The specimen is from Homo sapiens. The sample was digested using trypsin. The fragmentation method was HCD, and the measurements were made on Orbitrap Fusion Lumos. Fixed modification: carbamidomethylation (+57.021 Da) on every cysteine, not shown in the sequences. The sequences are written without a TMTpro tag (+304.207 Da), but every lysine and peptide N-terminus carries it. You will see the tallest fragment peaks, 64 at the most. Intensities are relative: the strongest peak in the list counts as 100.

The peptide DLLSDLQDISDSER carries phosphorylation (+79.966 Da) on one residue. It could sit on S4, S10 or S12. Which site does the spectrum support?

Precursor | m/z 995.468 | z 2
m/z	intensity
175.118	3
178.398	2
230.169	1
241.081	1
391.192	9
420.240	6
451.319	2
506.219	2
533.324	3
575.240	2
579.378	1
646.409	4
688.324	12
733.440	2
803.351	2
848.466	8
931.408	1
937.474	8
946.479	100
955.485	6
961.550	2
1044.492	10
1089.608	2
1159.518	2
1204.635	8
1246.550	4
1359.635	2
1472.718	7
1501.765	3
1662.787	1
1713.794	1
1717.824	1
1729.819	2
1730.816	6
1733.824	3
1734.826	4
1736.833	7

Ion(s) y3+ at 391.192 and y4+ at 506.219: match for S10, no match for S12. Compatible with b5+ at 848.466, b6+ at 961.550 and b8+ at 1204.635: S10. Not compatible: S4. The modified site is S10, giving DLLSDLQDIS[Phospho]DSER.

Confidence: 0.99
Annotation: 175.12 = y1+ | 391.19 = y3+ | 420.24 = b1+ | 506.22 = y4+ | 533.32 = b2+ | 575.24 = y5-H3PO4+ | 646.41 = b3+ | 688.32 = y6-H3PO4+ | 733.44 = b4+ | 803.35 = y7-H3PO4+ | 848.47 = b5+ | 931.41 = y8-H3PO4+ | 946.48 = parent-H3PO4++ | 961.55 = b6+ | 1044.49 = y9-H3PO4+ | 1089.61 = b7+ | 1159.52 = y10-H3PO4+ | 1204.64 = b8+ | 1246.55 = y11-H3PO4+ | 1359.64 = y12-H3PO4+ | 1472.72 = y13-H3PO4+ | 1501.77 = b11-H3PO4+